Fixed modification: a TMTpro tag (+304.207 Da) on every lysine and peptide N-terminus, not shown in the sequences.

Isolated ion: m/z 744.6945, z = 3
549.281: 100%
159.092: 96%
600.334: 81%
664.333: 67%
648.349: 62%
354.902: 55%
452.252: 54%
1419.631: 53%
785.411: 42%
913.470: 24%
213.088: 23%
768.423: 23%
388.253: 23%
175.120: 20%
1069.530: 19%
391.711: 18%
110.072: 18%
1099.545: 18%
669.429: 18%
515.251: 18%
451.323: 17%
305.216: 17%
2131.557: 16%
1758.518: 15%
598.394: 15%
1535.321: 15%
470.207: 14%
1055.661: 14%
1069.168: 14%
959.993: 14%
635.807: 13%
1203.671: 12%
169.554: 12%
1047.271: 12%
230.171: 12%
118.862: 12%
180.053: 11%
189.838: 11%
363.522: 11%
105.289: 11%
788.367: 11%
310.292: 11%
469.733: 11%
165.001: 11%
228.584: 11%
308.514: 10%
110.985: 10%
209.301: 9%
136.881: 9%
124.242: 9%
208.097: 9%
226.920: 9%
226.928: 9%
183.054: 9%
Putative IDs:
  M(ox)PDPAWDWQHVGPGYR (99%)
Mass error: +3.3 ppm | Intensity explained: 55% | Bond coverage: 8 of 15 | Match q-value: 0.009 | Residues whose order the peaks leave open: P2-D3, P4-D7, G12-Y15
Labelled peaks: immonium H = 110.072 | immonium W = 159.092 | y1 = 175.120 | int PD = 213.088 | intact tag = 305.216 | b1 = 452.252 | int DPAW = 470.207 | y5 = 549.281 | b3-CH4SO = 600.334 | y6 = 648.349 | b3 = 664.333 | b5-CH4SO = 768.423 | y7 = 785.411 | y8 = 913.470 | b7-CH4SO = 1069.530 | y9 = 1099.545

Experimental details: Sample from Mus musculus. Conditions of this sample: run type: fraction series; material: white adipose tissue; fraction: basic pH reverse phase fraction 34. Digestion: trypsin. For these measurements the instrument was Q Exactive HF and fragmentation was done by HCD.